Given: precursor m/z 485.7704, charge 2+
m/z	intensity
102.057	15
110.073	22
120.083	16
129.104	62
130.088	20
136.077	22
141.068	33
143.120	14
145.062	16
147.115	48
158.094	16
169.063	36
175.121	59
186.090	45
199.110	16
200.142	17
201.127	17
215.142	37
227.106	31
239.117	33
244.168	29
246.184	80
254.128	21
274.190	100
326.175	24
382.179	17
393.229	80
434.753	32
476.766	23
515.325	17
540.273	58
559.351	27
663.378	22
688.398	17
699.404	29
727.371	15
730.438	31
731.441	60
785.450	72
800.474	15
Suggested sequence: ANPEVVDVK
Match confidence: secure
PTMs: none
Error: +13.5 ppm
Share of listed intensity explained: 46%
Backbone bonds with an ion: 5 of 8
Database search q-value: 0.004
Stretches of unproven order: A1-N2, V5-D7
Peak assignments: y1 (147.115); y2 (246.184); y5 (559.351); y6 (688.398); y7 (785.450); y7++ (393.229); b2 (186.090); y1-H2O (129.104); y1-NH3 (130.088); b2-NH3 (169.063); a2 (158.094); p-H2O++ (476.766); PEV internal (326.175); PEVVD internal (540.273); imm E (102.057)

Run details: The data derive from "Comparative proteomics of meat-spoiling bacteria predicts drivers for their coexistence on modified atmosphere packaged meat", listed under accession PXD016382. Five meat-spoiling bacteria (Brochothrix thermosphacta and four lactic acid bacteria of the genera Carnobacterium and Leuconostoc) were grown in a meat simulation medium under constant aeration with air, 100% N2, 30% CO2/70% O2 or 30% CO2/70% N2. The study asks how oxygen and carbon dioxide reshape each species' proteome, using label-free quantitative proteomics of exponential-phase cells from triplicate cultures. Sample conditions: material: bacterial cells; medium: meat simulation medium; time: exponential growth phase. Digestion was done with trypsin. Instrument: Q Exactive HF-X (fragmentation by HCD).